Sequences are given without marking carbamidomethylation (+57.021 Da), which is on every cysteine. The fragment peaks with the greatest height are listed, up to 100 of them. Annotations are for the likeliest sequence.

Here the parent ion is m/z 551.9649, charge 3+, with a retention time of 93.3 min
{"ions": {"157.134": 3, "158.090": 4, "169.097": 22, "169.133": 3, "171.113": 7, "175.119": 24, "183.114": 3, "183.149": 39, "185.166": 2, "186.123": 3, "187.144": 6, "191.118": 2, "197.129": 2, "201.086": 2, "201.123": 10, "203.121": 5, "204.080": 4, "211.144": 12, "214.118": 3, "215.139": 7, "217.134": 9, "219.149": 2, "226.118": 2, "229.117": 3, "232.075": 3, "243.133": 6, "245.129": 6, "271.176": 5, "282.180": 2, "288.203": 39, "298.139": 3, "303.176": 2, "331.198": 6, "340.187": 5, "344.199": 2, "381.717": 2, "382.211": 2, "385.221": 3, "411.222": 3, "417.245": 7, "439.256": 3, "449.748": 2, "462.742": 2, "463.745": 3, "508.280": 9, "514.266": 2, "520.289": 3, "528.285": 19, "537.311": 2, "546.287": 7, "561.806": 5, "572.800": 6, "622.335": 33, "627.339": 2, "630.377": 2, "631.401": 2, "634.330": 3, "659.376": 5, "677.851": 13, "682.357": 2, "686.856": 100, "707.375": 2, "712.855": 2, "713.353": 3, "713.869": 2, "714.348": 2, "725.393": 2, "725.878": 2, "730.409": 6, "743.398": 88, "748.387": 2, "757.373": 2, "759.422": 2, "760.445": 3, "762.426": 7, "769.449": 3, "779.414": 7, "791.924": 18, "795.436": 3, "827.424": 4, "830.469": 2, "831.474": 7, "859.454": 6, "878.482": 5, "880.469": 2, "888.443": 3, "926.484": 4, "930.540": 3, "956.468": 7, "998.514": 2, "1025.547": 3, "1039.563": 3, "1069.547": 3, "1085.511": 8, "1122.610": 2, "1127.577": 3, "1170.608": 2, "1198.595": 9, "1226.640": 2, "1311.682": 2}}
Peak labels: y1 175.12, y2 288.20, y3 417.25, y4 546.29, y5 659.38, y6 730.41, y7 859.45, y8^2+ 508.28, y9^2+ 572.80, y10^2+ 622.34, y11^2+ 686.86, y12^2+ 743.40, y13^2+ 791.92, y13^3+ 528.29, b2 169.10, b3 282.18, b4 411.22, b7 795.44, b8^2+ 462.74, y1-NH3 158.09, y2-NH3 271.18, y9-NH3 1127.58, y10-NH3 1226.64, y11-H2O^2+ 677.85, int(PI-CO) 183.15, int(EA) 201.09, int(EV-CO) 201.12, int(PI) 211.14, int(IE-CO) 215.14, int(EV) 229.12, int(IE) 243.13, int(PIE) 340.19, int(PIEV) 439.26
Potential peptides:
  APIEVEREALEELR - near certain
Modifications: none; Mass error: -0.3 ppm; Bond coverage: 13 of 13; Source protein: Lysine--tRNA ligase (lysS, Q5LW87); Location: 460-473; Taxon: Ruegeria pomeroyi; Neutral mass: 1652.873 Da; Order not shown by the fragments: none
Probable second peptide in the scan: GKAQPAEIVALPFVAQNYKR (4+, m/z 550.81): b2 186.12, b4 385.22, y6 779.41, y7 878.48, y8 1025.55, y9 1122.61

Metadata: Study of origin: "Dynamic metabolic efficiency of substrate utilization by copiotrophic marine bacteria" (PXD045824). Species listed for the study: Alteromonas macleodii and Ruegeria pomeroyi DSS-3. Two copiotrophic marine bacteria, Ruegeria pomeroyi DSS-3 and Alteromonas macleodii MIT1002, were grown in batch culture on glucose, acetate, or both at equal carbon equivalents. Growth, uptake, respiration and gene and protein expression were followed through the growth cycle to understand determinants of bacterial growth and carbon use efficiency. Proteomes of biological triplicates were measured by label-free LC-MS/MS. The sample: strain: DSS-3; material: cells; medium: glucose + acetate. Enzymatic digestion was performed using trypsin. Which instrument? Orbitrap Fusion.